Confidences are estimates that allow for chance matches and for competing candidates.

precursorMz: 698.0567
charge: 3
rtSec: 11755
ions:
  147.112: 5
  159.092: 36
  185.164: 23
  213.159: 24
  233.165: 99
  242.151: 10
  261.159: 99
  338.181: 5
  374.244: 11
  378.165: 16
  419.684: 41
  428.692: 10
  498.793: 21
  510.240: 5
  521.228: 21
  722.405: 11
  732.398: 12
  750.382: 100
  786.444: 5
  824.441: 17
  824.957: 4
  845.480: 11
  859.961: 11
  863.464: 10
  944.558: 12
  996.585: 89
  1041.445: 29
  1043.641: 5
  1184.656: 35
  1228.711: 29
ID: IFLAGFSQGGAVVLHTAYIK
Match probability: 0.99
Modified residues: none | Elemental formula: C100H154N24O25 | Monoisotopic mass: 2091.1517 Da | Bonds covered: 10 of 19 | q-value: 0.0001 | Source protein: Carboxylesterase 2 (estB, Q88NB6) | Protein positions: 108-127 | Protein's organism: Pseudomonas putida | Residues whose order the peaks leave open: I1-F2, G5-F6, S7-Q8, G9-A11, H15-I19
Peak assignments: 147.11 (y1+) | 732.40 (y6+) | 845.48 (y7+) | 944.56 (y8+) | 1043.64 (y9+) | 1228.71 (y12+) | 722.41 (y14++) | 824.44 (y16++) | 859.96 (y17++) | 261.16 (b2+) | 374.24 (b3+) | 233.17 (a2+) | 242.15 (internal-LAG)

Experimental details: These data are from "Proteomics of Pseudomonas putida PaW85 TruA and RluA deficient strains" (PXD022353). Sampled organism(s): Pseudomonas putida KT2440. Sample details: strain: PaW85 (KT2440 isogenic); material: whole cells; genotype: truA deletion; medium: M9 glucose + casamino acids; time: mid-log phase. The digest was prepared with trypsin. The instrument was LTQ Orbitrap XL.